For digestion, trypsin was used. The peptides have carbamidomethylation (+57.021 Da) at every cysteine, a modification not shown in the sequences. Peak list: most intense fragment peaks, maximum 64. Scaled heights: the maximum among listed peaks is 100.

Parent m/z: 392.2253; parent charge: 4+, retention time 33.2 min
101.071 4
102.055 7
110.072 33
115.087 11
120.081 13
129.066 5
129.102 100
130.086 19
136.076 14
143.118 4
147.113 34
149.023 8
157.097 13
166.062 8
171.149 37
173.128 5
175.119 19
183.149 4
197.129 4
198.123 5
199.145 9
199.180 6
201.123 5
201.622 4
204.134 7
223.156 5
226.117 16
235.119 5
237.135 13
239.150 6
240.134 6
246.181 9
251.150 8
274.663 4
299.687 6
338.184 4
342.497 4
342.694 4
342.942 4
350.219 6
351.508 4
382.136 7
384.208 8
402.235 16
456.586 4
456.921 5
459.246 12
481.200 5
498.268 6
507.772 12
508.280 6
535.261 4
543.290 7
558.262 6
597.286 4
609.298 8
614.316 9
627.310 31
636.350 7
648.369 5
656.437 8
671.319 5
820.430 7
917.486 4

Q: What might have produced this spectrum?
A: VVPQKPPPSPHPTGK
Est. probability: 0.99

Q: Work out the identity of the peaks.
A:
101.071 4 Q immonium
102.055 7 ?
110.072 33 H immonium
115.087 11 ?
120.081 13 ?
129.066 5 ?
129.102 100 y1-H2O+
130.086 19 y1-NH3+
136.076 14 ?
143.118 4 ?
147.113 34 y1+
149.023 8 ?
157.097 13 ?
166.062 8 ?
171.149 37 a2+
173.128 5 ?
175.119 19 ?
183.149 4 ?
197.129 4 ?
198.123 5 ?
199.145 9 b2+
199.180 6 ?
201.123 5 ?
201.622 4 y4++
204.134 7 y2+
223.156 5 ?
226.117 16 ?
235.119 5 ?
237.135 13 ?
239.150 6 ?
240.134 6 ?
246.181 9 ?
251.150 8 ?
274.663 4 ?
299.687 6 ?
338.184 4 ?
342.497 4 ?
342.694 4 y13++++
342.942 4 y13++++ isotope
350.219 6 ?
351.508 4 ?
382.136 7 ?
384.208 8 ?
402.235 16 y4+
456.586 4 y13+++
456.921 5 y13+++ isotope
459.246 12 y9++
481.200 5 ?
498.268 6 ?
507.772 12 y10++
508.280 6 ?
535.261 4 ?
543.290 7 ?
558.262 6 ?
597.286 4 ?
609.298 8 ?
614.316 9 ?
627.310 31 ?
636.350 7 y6+
648.369 5 ?
656.437 8 ?
671.319 5 ?
820.430 7 y8+
917.486 4 y9+